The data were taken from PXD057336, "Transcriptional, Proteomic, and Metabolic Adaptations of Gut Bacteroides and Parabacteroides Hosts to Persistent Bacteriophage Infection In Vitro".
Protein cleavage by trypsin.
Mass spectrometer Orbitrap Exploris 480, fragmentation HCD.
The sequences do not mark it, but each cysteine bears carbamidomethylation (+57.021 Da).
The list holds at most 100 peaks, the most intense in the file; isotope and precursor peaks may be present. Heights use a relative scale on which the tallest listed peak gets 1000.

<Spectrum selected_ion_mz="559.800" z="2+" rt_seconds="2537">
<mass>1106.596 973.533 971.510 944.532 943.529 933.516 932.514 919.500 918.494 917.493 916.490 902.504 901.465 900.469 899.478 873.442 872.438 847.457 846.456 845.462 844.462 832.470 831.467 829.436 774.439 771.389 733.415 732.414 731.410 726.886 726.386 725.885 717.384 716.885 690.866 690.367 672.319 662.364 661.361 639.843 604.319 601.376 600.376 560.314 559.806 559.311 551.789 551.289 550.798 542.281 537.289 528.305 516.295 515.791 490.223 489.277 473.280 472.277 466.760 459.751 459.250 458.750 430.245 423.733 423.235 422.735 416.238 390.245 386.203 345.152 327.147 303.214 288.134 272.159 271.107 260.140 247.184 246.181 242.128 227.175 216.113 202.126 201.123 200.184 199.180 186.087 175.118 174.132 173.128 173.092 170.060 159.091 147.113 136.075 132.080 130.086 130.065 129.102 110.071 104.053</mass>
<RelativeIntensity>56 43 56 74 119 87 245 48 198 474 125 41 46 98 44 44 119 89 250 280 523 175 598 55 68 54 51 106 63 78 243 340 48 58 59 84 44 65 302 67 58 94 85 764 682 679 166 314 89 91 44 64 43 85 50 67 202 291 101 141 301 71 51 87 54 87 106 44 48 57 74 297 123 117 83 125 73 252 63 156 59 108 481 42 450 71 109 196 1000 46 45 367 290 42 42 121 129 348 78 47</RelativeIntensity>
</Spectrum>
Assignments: 175.118 (y1 +R); 303.214 (y2 +K); 489.277 (y4 +AD); 661.361 (y6 +TA); 774.439 (y7 +L); 831.467 (y8 +G); 416.238 (y8++); 932.514 (y9 +T); 466.760 (y9++); 288.134 (b2 +WT); 345.152 (b3 +G); 327.147 (b3-H2O); 260.140 (a2); 550.798 (p-H2O++); 551.289 (p-NH3++); 272.159 (int(TGL)); 386.203 (int(AADK)); 159.091 (W immonium); 551.789 (p-NH3++ 13C); 662.364 (y6 13C); 832.470 (y8 13C); 933.516 (y9 13C)
Top hit: WTGLTAADKR, very high, 99%
Modified residues: none | Theoretical neutral mass: 1117.5880 Da | Intensity explained: 23% | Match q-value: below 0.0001 | Order taken from the database: T5-A6, A7-D8
Further peaks fit a co-eluting peptide: LIATATYVPKNDKSR, charge 3, m/z 559.65; its peaks: 227.175 (b2); 390.245 (y3); 844.462 (y7); 943.529 (y8); 1106.596 (y9)